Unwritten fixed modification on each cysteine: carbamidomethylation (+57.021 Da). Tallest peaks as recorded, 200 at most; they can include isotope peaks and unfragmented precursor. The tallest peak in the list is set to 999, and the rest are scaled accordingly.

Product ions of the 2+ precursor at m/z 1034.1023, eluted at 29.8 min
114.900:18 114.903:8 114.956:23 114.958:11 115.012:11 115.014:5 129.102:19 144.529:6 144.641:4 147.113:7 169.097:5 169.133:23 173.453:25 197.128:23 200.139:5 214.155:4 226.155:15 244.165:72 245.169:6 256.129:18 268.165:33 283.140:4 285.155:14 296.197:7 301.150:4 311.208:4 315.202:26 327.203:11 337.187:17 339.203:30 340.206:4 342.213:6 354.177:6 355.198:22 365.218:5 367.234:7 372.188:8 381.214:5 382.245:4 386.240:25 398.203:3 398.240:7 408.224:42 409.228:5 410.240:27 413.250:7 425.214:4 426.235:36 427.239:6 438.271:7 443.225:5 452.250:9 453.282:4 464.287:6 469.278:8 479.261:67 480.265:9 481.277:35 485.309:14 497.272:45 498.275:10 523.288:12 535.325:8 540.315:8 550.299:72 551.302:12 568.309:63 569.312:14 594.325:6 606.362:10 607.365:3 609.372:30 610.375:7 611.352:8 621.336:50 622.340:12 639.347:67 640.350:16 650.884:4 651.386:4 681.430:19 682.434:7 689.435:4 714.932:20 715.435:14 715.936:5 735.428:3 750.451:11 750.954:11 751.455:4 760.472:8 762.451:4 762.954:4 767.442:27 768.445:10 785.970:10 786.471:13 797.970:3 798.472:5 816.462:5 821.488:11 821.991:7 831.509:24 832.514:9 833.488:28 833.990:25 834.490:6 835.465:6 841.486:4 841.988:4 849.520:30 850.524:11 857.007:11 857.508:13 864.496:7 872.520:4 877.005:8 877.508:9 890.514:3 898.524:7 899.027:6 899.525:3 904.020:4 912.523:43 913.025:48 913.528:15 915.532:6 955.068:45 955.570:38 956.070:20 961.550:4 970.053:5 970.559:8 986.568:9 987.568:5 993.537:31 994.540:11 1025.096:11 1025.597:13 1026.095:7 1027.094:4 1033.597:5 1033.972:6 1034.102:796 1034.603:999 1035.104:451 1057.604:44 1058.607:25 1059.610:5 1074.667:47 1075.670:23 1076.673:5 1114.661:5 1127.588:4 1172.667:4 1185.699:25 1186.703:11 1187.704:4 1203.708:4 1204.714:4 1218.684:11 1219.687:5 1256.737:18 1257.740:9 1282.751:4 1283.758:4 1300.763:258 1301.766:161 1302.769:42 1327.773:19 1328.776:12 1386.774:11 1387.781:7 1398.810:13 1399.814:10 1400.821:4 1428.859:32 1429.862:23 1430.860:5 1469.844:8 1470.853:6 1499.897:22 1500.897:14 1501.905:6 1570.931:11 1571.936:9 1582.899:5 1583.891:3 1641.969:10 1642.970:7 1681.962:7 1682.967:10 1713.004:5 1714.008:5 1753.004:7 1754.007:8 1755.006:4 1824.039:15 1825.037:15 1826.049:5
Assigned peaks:
147.113 y1
244.165 y2
315.202 y3
386.240 y4
485.309 y5
681.430 y7
849.520 y9
1074.667 y11
1203.708 y12
1300.763 y13
650.884 y13^2
1428.859 y14
714.932 y14^2
1499.897 y15
750.451 y15^2
1570.931 y16
785.970 y16^2
1641.969 y17
821.488 y17^2
1713.004 y18
857.007 y18^2
955.068 y20^2
256.129 b3
355.198 b4
426.235 b5
497.272 b6
568.309 b7
639.347 b8
767.442 b9
864.496 b10
993.537 b11
1218.684 b13
1386.774 b15
1582.899 b17
1681.962 b18
841.486 b18^2
1753.004 b19
877.005 b19^2
1824.039 b20
912.523 b20^2
129.102 y1-H2O
226.155 y2-H2O
1185.699 y12-H2O
1282.751 y13-H2O
337.187 b4-H2O
408.224 b5-H2O
479.261 b6-H2O
550.299 b7-H2O
621.336 b8-H2O
327.203 a4
398.240 a5
469.278 a6
540.315 a7
611.352 a8
1025.096 parent-H2O^2
1034.102 parent^2
169.097 int(AP)
169.133 int(PV-CO)
197.128 int(PV)
200.139 int(AK)
268.165 int(APV)
285.155 int(AAAA)
296.197 int(PVV)
339.203 int(APVA)
342.213 int(AAAK)
365.218 int(PAPV)
367.234 int(APVV)
410.240 int(PVAAA)
438.271 int(PVVAA)
452.250 int(KPEP)
464.287 int(PAPVV)
481.277 int(PVAAAA)
535.325 int(PAPVVA)
245.169 y2 iso1
340.206 int(APVA) iso1
409.228 b5-H2O iso1
427.239 b5 iso1
480.265 b6-H2O iso1
498.275 b6 iso1
551.302 b7-H2O iso1
569.312 b7 iso1
622.340 b8-H2O iso1
640.350 b8 iso1
651.386 y13^2 iso1
682.434 y7 iso1
715.435 y14^2 iso1
715.936 y14^2 iso2
750.954 y15^2 iso1
751.455 y15^2 iso2
768.445 b9 iso1
786.471 y16^2 iso1
821.991 y17^2 iso1
841.988 b18^2 iso1
850.524 y9 iso1
857.508 y18^2 iso1
877.508 b19^2 iso1
913.025 b20^2 iso1
913.528 b20^2 iso2
955.570 y20^2 iso1
956.070 y20^2 iso2
994.540 b11 iso1
1025.597 parent-H2O^2 iso1
1026.095 parent-H2O^2 iso2
1034.603 parent^2 iso1
1035.104 parent^2 iso2
1075.670 y11 iso1
1076.673 y11 iso2
1186.703 y12-H2O iso1
1187.704 y12-H2O iso2
1204.714 y12 iso1
1219.687 b13 iso1
1283.758 y13-H2O iso1
1301.766 y13 iso1
1302.769 y13 iso2
1387.781 b15 iso1
1429.862 y14 iso1
1430.860 y14 iso2
1500.897 y15 iso1
1501.905 y15 iso2
1571.936 y16 iso1
1583.891 b17 iso1
1642.970 y17 iso1
1682.967 b18 iso1
1714.008 y18 iso1
1754.007 b19 iso1
1755.006 b19 iso2
1825.037 b20 iso1
1826.049 b20 iso2
Assignment: SAPVAAAAKPEPKPAPVVAAPK, very high
PTMs: none; Molecular formula: C95H159N25O26; Monoisotopic mass: 2066.1888 Da; Error: +0.6 ppm; Matched intensity: 88%; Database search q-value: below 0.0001; Species: Sulfurospirillum multivorans

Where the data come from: The study covers Sulfurospirillum multivorans and Sulfurospirillum cavolei NBRC 109482. Recorded for this sample: material: cells; extract: crude extract, short SDS gel cleanup. The protease used was trypsin. Instrument: Orbitrap Fusion; fragmentation: HCD.